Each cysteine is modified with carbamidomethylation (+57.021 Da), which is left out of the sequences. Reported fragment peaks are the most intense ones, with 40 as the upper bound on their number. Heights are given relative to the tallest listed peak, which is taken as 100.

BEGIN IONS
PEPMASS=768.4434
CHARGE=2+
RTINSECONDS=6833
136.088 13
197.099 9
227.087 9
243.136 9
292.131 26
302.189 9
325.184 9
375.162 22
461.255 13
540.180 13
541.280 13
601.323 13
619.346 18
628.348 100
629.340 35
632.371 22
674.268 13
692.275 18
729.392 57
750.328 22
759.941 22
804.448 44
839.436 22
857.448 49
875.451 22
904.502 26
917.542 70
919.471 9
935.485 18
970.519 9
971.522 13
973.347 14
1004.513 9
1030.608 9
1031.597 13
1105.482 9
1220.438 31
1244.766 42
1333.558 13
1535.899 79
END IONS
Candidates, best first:
1. YQTLIIATGSTVLR - probable, 90%
PTMs: none | Formula: C69H118N18O21 | Calculated monoisotopic mass: 1534.8719 Da | Matched intensity: 33% | Bonds covered: 5 of 13 | Measured neutral mass: 1534.872 Da | Order not fixed by the main ion series: Y1-Q2, T3-L4, A7-T8, G9-R14
Identified fragments:
632.371 y6
804.448 y8
917.542 y9
1030.608 y10
1244.766 y12
292.131 b2
619.346 b5
904.502 b8
375.162 b3-H2O
601.323 b5-H2O
759.941 prec-NH3²⁺

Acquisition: Organism of origin: Arabidopsis thaliana. Digestion of the proteins employed trypsin. The experiment used TripleTOF 5600 as its mass spectrometer.